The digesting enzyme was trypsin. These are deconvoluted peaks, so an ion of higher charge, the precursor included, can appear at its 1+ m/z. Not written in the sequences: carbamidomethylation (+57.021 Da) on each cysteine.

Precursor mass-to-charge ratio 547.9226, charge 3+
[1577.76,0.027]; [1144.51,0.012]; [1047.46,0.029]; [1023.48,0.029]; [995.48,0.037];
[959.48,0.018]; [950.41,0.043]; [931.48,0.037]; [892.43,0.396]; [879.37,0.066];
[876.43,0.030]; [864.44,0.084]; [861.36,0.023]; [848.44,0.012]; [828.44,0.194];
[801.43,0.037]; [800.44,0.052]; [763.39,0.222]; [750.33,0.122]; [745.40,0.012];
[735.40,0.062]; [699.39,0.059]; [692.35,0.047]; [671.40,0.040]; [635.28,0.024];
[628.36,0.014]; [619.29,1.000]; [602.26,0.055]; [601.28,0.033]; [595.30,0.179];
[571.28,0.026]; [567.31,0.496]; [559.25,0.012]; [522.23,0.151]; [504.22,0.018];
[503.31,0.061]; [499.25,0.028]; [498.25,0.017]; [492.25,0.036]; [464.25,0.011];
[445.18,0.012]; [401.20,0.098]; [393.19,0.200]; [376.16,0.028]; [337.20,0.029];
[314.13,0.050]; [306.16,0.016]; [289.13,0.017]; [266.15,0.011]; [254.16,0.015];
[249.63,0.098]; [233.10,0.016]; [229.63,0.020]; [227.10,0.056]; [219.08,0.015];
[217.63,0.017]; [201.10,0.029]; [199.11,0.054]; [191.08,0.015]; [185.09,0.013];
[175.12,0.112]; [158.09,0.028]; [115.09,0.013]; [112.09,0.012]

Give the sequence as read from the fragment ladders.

Precursor (3+) at m/z 547.9226: neutral mass 1640.746 Da.

y ladder from the C-terminus, baseline water + proton = 19.018:
y1 175.12: +156.10 = R
y2 306.16: +131.04 = M
y3 393.19: +87.03 = S
y4 522.23: +129.04 = E
y5 619.29: +97.06 = P
y6 750.33: +131.04 = M
y7 879.37: +129.04 = E
y8 950.41: +71.04 = A
y9 1047.46: +97.05 = P
y10 1144.51: +97.05 = P
Spacing between the final y ion and MH+: 497.24 = a gap (residues unknown)

The b series is read from the N-terminus and starts from a proton (1.007):
b? 401.20: +400.19 = a gap (residues unknown)
b? 498.25: +97.05 = P
b? 595.30: +97.05 = P
b? 692.35: +97.05 = P
b? 763.39: +71.04 = A
b? 892.43: +129.04 = E
b? 1023.48: +131.05 = M

From these steps alone: {400.19}PPPAEMPESMR.

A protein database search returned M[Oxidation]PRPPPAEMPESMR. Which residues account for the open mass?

- M[Oxidation]PR: calculated 400.189, observed 400.19
The peptide's calculated mass is 1640.747 Da.

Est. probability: 0.99
Peak identities: 112.09 (imm. R-NH3); 158.09 (y1-NH3+); 175.12 (y1+); 191.08 (internal-SM-CO); 199.11 (internal-PE-CO); 201.10 (b3++); 219.08 (internal-SM); 227.10 (internal-PE); 249.63 (b4++); 254.16 (internal-PR); 289.13 (y2-NH3+); 306.16 (y2+); 314.13 (internal-PES); 337.20 (b3-CH4SO+); 376.16 (y3-NH3+); 393.19 (y3+); 401.20 (b3+); 445.18 (internal-MPES); 492.25 (internal-PPPAE); 498.25 (b4+); 504.22 (y4-H2O+); 522.23 (y4+); 567.31 (a5+); 595.30 (b5+); 601.28 (y5-H2O+); 602.26 (y5-NH3+); 619.29 (y5+); 628.36 (b6-CH4SO+); 692.35 (b6+); 699.39 (b7-CH4SO+); 735.40 (a7+); 750.33 (y6+); 763.39 (b7+); 828.44 (b8-CH4SO+); 861.36 (y7-H2O+); 864.44 (a8+); 879.37 (y7+); 892.43 (b8+); 950.41 (y8+); 959.48 (b9-CH4SO+); 995.48 (a9+); 1023.48 (b9+); 1047.46 (y9+); 1144.51 (y10+)